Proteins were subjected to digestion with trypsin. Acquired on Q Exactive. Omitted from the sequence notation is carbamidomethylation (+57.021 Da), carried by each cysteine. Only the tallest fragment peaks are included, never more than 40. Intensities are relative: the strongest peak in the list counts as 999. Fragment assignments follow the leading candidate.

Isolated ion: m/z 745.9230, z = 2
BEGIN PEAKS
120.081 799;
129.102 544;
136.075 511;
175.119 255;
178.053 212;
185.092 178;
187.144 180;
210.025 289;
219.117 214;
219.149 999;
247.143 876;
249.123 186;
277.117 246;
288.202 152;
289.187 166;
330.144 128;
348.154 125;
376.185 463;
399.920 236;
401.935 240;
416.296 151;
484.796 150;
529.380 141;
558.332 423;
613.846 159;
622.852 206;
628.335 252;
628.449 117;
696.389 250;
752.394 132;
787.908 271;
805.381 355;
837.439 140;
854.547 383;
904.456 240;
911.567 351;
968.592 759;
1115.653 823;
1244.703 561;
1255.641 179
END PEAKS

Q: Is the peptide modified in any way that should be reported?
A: No reportable modification.

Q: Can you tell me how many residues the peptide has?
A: 13 residues.

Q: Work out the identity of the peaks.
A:
ion	m/z
y1	175.119
y2	288.202
y3	416.296
y4	529.380
y5	628.449
y7	854.547
y8	911.567
y9	968.592
y9++	484.796
y10	1115.653
y10++	558.332
y11	1244.703
y11++	622.852
y12++	696.389
b2	247.143
b3	376.185
y11-H2O++	613.846
a2	219.149
internal FE-CO	249.123
internal FE	277.117
imm F	120.081

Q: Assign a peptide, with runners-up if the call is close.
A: VFEFGGPEVLKLR [very high]

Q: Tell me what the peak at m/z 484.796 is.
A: The signal at m/z 484.796 corresponds to y9++, namely the last 9 residues (GGPEVLKLR), charge 2+.

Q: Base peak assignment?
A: m/z 219.149 is a2: the first 2 residues (VF), charge 1+, minus CO.

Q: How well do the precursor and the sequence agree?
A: The calculated value is m/z 745.9219, and the resulting error is +1.4 ppm.

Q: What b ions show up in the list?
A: b2 and b3.